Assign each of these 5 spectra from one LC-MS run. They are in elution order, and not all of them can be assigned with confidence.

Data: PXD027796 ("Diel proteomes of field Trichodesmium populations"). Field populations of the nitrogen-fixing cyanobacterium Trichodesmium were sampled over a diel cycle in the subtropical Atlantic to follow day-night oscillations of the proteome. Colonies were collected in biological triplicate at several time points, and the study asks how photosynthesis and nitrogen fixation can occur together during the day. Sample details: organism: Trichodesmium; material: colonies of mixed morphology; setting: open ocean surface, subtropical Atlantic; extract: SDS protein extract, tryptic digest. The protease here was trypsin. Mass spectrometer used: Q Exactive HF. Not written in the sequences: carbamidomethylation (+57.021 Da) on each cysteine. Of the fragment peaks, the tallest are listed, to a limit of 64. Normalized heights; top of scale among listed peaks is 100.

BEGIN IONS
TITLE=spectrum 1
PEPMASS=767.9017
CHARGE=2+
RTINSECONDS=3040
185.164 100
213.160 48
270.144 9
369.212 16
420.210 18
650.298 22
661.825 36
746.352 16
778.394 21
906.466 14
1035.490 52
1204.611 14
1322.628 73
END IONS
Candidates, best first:
1) VISSIEQKTEGSEK	90%
Interpreted peaks:
ion	m/z
a_2	185.16
b_2	213.16
b_4-H2O	369.21
y_4	420.21
y_6	650.30
y_12++	661.83
y_7	778.39
y_8	906.47
y_9	1035.49
y_12	1322.63

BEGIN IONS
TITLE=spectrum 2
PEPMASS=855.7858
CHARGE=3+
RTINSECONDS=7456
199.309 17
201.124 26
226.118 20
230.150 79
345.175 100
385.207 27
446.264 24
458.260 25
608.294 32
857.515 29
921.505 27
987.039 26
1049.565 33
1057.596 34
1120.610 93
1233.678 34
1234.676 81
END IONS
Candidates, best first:
1) TKDIAGDGTTTATVLAQSM[+15.9949]IKEGLK	90%
Interpreted peaks:
ion	m/z
int(TV)	201.12
b_2	230.15
b_3	345.18
y_4	446.26
b_4	458.26
b_13-H2O++	608.29
y_8	921.51
y_9	1049.57
y_10	1120.61
y_11	1233.68

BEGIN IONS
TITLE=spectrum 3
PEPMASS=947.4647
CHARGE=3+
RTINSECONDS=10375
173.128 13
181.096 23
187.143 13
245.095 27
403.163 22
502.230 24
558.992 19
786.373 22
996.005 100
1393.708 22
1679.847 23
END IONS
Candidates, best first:
1) M[+15.9949]PSAVGYQPTLGTEMGELQERITSTK	60%
2) none of these	40%
Interpreted peaks:
ion	m/z
b_2-CH4SO	181.10
b_2	245.10
b_4	403.16
b_5	502.23
b_8-CH4SO	786.37
y_18++	996.01

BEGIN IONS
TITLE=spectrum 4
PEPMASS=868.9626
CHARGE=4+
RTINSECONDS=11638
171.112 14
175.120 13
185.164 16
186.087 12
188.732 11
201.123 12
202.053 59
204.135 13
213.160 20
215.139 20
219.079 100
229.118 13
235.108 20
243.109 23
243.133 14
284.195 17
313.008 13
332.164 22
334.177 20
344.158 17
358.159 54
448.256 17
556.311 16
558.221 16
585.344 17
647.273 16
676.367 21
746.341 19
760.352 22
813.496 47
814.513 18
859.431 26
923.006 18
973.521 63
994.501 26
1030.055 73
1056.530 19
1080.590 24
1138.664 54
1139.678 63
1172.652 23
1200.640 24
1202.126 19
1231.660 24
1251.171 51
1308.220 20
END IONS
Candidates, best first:
1) AM[+15.9949]LEDIAVLTGGQVITEDAGLKLENAKLDMLGK	90%
Interpreted peaks:
ion	m/z
y_2	204.14
b_2	219.08
int(GGQ)	243.11
int(IAV)	284.20
b_3	332.16
int(TGGQ)	344.16
int(LED)	358.16
y_4	448.26
b_5-H2O	558.22
y_6	676.37
b_7	760.35
b_8	859.43
y_17++	923.01
y_18++	973.52
y_19++	1030.06
y_23++	1200.64
y_11	1231.66
y_24++	1251.17

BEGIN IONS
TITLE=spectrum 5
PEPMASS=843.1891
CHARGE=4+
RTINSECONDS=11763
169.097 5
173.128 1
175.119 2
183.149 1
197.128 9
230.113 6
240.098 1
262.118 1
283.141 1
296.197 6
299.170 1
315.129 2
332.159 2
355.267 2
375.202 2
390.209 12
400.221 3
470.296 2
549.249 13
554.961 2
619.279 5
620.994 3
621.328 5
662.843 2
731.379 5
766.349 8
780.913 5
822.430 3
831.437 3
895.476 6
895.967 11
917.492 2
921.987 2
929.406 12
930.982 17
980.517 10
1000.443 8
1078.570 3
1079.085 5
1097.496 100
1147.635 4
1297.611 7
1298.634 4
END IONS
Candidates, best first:
1) KLIDDASKYLGEQVTQAVITVPAYFNDSQR	99%
Interpreted peaks:
ion	m/z
int(PA)	169.10
y_1	175.12
int(VP)	197.13
int(TQ)	230.11
int(FN)	262.12
int(QAV)	299.17
int(GEQ)	315.13
int(PAY)	332.16
b_3	355.27
y_3	390.21
b_4	470.30
y_9++	549.25
y_5	619.28
b_17+++	620.99
b_17+++ iso1	621.33
b_13++	731.38
y_6	766.35
b_14++	780.91
b_15-H2O++	822.43
b_15++	831.44
b_16++	895.48
b_17-H2O++	921.99
y_7	929.41
b_17++	930.98
b_18++	980.52
y_8	1000.44
b_20-H2O++	1078.57
b_20-NH3++	1079.09
y_9	1097.50
b_10	1147.64
y_11	1297.61